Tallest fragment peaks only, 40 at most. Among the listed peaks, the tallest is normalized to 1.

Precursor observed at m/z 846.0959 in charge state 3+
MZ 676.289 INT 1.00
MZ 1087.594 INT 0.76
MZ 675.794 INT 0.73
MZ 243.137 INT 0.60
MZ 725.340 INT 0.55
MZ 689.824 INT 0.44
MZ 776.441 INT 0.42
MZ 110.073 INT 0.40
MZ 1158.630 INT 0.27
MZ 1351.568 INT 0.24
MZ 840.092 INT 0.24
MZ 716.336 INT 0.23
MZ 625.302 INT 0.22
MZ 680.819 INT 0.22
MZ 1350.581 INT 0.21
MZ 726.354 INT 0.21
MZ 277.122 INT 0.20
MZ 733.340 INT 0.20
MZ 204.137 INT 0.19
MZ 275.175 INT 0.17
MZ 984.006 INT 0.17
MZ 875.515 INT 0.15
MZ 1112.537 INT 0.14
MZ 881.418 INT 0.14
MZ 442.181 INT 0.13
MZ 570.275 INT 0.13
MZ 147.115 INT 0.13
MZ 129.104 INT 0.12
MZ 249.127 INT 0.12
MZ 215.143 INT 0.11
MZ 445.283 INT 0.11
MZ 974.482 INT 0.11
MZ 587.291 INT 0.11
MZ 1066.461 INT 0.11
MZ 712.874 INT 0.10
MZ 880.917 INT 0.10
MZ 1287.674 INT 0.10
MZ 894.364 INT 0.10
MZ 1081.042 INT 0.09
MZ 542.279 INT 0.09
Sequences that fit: {"EFVGHGVGPTMHEAPDVPAYGLAGK": "99%"}
Mass error: +17.4 ppm | Explained intensity: 61% | Measured neutral mass: 2535.266 Da | Order not fixed by the main ion series: E1-F2, G4-H5, G6-M11, P15-D16, P18-Y20, G21-L22
Labelled peaks: 110.073 Imm-H; 129.104 y1-H2O; 147.115 y1; 204.137 y2; 249.127 a2; 275.175 y3; 277.122 b2; 445.283 y5; 542.279 a5; 570.275 b5; 625.302 b12(2+); 680.819 b13-H2O(2+); 689.824 b13(2+); 712.874 y14(2+); 716.336 b14-H2O(2+); 725.340 b14(2+); 776.441 y8; 840.092 precursor-H2O(3+); 875.515 y9; 880.917 b17(2+); 881.418 b17(2+) iso1; 984.006 y20(2+); 1081.042 y22(2+); 1087.594 y11; 1112.537 b11; 1158.630 y12; 1287.674 y13

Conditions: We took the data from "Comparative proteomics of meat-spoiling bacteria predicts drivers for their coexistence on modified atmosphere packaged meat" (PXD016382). Recorded for this sample: material: bacterial cells; medium: meat simulation medium; time: exponential growth phase. The sample was digested using trypsin. How were the spectra acquired? On Q Exactive HF-X, using HCD.